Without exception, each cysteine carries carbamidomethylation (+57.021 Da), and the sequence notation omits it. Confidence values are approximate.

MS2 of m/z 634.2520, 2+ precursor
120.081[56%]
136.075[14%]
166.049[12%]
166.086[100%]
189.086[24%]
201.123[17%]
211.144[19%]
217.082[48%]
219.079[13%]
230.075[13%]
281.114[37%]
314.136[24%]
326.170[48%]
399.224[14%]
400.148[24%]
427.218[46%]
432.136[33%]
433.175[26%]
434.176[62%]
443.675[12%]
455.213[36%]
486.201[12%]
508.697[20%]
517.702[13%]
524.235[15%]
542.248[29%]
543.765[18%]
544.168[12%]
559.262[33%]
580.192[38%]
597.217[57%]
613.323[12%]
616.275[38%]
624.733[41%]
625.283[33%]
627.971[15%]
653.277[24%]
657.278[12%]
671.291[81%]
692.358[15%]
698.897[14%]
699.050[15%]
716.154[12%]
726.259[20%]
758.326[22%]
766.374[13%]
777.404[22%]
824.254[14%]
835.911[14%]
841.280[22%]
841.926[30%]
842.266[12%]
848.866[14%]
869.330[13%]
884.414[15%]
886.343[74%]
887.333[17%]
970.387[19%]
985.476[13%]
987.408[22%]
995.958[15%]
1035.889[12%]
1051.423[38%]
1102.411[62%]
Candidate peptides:
1. SEPLDESDNDF: 99%
Modified residues: none
Chemical formula: C52H74N12O25
Matched intensity: 53%
Bonds covered: 8 of 10
Order not fixed by the main ion series: S1-E2, D8-N9
Peak identities: 166.086 [y1], 671.291 [b6], 1102.411 [b10], 597.217 [y5], 120.081 [imm. F], 217.082 [b2], 326.170 [int. PLD], 427.218 [b4], 580.192 [y5-NH3], 1051.423 [y9], 281.114 [y2], 455.213 [int. EPLD], 432.136 [int. SDND], 542.248 [b5], 189.086 [a2], 653.277 [b6-H2O], 314.136 [b3], 841.280 [y7], 758.326 [b7], 726.259 [y6], 211.144 [int. PL], 524.235 [b5-H2O], 824.254 [y7-NH3], 399.224 [a4], 657.278 [int. PLDESD]

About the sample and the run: Recorded for this sample: run type: standard. Fragmentation: HCD. No biological sample was used; the peptides were synthesised.